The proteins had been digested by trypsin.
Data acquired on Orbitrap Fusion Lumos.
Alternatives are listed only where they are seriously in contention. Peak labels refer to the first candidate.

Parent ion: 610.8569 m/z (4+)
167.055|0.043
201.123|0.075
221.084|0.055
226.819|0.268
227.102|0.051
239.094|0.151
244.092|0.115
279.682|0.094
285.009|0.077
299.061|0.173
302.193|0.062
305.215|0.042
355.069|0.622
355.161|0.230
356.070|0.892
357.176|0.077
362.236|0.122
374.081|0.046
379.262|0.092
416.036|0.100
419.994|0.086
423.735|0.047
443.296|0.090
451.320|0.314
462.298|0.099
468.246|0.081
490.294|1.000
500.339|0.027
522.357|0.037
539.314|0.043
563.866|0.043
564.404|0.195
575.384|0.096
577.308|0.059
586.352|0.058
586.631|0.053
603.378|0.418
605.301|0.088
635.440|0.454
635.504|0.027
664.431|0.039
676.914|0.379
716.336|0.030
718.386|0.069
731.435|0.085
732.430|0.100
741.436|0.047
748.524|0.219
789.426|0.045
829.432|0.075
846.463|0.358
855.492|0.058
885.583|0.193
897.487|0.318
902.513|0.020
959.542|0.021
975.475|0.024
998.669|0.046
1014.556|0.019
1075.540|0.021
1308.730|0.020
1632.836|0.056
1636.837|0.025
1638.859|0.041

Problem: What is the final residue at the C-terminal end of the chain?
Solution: Lysine (K).

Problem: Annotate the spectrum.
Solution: int(EP) = 227.102; int(QD) = 244.092; intact tag = 305.215; int(PEQ) = 355.161; int(IQD) = 357.176; b1 = 362.236; y5^2 = 443.296; y1 = 451.320; a2 = 462.298; int(PEQI) = 468.246; b2 = 490.294; y7^2 = 563.866; y2 = 564.404; a3 = 575.384; b3-NH3 = 586.352; b3 = 603.378; int(PEQIH) = 605.301; y3 = 635.440; y9^2 = 676.914; int(PEQIHL) = 718.386; b4 = 731.435; y10-H2O^2 = 732.430; y10^2 = 741.436; y4 = 748.524; b5-NH3 = 829.432; b5 = 846.463; y12^2 = 855.492; y5 = 885.583; b6 = 959.542; y6 = 998.669

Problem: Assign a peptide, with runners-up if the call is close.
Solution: [+304.2071]-GQIQDIEPEQIHLAIK[+304.2071] 0.99